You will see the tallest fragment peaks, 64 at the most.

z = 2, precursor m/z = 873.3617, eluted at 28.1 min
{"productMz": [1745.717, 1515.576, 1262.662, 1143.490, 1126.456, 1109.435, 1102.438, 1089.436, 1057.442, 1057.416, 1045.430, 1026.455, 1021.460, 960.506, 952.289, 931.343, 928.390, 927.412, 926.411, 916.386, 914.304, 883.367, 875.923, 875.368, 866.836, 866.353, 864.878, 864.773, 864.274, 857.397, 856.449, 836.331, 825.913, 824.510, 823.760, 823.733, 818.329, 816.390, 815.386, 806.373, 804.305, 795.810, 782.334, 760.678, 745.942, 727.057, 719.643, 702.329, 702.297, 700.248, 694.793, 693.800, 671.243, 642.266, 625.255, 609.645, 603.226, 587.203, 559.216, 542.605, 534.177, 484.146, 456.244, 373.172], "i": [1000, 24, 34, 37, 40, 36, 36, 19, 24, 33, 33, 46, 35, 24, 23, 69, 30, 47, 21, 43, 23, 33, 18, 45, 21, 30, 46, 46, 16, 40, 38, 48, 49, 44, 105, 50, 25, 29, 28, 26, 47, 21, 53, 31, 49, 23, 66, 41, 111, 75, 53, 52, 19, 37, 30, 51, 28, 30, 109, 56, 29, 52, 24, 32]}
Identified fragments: y4 = 603.226 | y5 = 702.297 | y6 = 815.386 | b4 = 559.216 | b7 = 931.343 | b9 = 1143.490 | y7-H2O = 926.411 | y7-NH3 = 927.412 | b5-NH3 = 671.243 | b7-NH3 = 914.304 | b9-NH3 = 1126.456 | prec = 1745.717 | y6 isotope = 816.390
Proposed peptide: WEDQENEIVQY[+79.9663]GR
Est. probability: 90%
Other candidates: n/a
Theoretical neutral mass: 1744.7094 Da | Precursor error: -0.3 ppm | Matched intensity: 44% | Measured neutral mass: 1744.709 Da | Stretches of unproven order: W1-Q4, E5-E7, Q10-R13

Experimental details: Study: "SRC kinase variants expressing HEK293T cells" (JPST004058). Sample source (organism): Homo sapiens. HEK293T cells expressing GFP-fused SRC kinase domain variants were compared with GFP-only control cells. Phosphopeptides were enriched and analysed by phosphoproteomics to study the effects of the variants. The sample: strain: HEK293T; material: cell lysate; extract: TiO2 phosphopeptide enrichment. Peptides were generated by digestion with trypsin.